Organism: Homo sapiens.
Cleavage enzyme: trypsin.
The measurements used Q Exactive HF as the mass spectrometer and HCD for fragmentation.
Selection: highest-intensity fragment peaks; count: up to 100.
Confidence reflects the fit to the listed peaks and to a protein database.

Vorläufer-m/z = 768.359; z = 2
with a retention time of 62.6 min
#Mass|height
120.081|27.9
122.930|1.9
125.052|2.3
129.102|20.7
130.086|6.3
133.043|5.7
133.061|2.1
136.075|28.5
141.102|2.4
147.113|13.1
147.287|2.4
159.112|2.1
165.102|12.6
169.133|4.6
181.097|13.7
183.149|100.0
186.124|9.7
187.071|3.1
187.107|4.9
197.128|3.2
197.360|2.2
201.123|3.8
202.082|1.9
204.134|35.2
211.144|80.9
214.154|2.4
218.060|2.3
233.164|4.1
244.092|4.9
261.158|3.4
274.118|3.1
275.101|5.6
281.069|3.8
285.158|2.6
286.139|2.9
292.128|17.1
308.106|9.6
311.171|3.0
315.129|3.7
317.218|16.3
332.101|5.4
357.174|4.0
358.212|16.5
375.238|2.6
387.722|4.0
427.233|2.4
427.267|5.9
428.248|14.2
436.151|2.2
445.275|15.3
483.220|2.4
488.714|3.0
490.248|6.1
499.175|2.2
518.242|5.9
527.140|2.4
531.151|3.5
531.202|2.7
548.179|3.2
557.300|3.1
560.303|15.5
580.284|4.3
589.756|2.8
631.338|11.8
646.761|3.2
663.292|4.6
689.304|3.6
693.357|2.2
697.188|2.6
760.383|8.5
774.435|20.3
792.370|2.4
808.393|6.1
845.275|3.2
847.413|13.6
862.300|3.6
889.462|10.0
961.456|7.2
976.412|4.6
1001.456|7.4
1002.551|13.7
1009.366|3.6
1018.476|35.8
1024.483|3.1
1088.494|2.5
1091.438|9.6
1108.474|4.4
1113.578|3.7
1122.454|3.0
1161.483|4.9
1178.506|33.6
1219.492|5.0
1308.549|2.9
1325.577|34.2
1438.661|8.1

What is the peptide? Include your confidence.
PLFC[Carbamidomethyl]GNSEADQLGK (prob. 99%)

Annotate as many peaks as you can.
120.08,imm F
129.10,y1-H2O+
130.09,y1-NH3+
133.04,imm C(cam)
147.11,y1+
183.15,a2+
186.12,y2-H2O+
187.07,int(AD)
187.11,y2-NH3+
202.08,int(NS)
204.13,y2+
211.14,b2+
218.06,int(C[Carbamidomethyl]G)
233.16,int(LF-CO)
244.09,int(DQ)
261.16,int(LF)
308.11,int(FC[Carbamidomethyl])
315.13,int(ADQ)
317.22,y3+
332.10,int(C[Carbamidomethyl]GN)
357.17,int(DQL)
358.21,b3+
427.27,y4-H2O+
428.25,y4-NH3+
445.28,y4+
490.25,a4+
518.24,b4+
560.30,y5+
589.76,y11++
631.34,y6+
663.29,y12++
689.30,b6+
760.38,y7+
847.41,y8+
961.46,y9+
976.41,b9+
1001.46,y10-NH3+
1018.48,y10+
1091.44,b10+
1161.48,y11-NH3+
1178.51,y11+
1219.49,b11+
1308.55,y12-NH3+
1325.58,y12+
1438.66,y13+

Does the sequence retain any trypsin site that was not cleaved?
No missed sites.

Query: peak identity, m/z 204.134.
At m/z 204.134: y2+, corresponding to the last 2 residues (GK), charge 1+.

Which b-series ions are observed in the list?
b2, b3, b4, b6, b9, b10 and b11.